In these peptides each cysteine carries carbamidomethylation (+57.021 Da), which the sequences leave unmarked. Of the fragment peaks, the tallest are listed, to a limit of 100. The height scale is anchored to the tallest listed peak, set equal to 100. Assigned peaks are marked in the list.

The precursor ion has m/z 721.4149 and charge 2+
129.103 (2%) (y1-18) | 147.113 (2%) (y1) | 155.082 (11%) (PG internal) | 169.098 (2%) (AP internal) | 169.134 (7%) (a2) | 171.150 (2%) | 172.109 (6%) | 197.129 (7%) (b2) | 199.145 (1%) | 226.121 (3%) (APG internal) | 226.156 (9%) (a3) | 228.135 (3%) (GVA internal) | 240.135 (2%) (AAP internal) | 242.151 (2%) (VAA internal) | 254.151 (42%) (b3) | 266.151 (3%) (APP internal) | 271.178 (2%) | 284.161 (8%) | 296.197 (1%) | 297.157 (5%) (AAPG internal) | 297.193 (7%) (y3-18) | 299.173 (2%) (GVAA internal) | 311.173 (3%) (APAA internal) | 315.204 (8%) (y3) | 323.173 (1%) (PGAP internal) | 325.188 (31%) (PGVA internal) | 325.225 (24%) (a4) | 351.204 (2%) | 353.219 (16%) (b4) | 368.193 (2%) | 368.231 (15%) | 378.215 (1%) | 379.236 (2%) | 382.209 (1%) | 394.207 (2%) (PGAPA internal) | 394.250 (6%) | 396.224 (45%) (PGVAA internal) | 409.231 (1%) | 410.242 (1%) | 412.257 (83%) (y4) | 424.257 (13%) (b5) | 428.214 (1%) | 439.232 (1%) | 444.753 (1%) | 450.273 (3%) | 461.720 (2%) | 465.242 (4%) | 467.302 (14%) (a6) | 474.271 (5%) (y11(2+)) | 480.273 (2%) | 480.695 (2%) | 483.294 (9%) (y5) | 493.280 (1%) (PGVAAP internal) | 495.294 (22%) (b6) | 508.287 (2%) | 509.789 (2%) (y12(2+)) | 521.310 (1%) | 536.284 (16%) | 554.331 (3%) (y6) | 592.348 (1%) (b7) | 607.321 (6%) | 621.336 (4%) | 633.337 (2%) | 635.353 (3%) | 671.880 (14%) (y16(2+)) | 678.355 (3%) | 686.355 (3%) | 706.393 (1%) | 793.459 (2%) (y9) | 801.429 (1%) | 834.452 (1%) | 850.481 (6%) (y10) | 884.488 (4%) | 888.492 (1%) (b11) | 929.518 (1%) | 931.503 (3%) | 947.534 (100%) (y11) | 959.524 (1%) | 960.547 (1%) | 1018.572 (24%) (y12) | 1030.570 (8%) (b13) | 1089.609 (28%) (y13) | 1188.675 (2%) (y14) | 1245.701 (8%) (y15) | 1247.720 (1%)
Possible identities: {"VPGVAAPGAPAAAPPAK": "99%"}
Formula: C66H108N18O18
Theoretical neutral mass: 1440.8089 Da
Bond coverage: 13 of 16
Organism: Homo sapiens
Observed mass: 1440.815 Da
Residues the ladder does not order: A9-A11, P15-A16

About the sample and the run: The sample under study is from Homo sapiens. Fragmentation = HCD.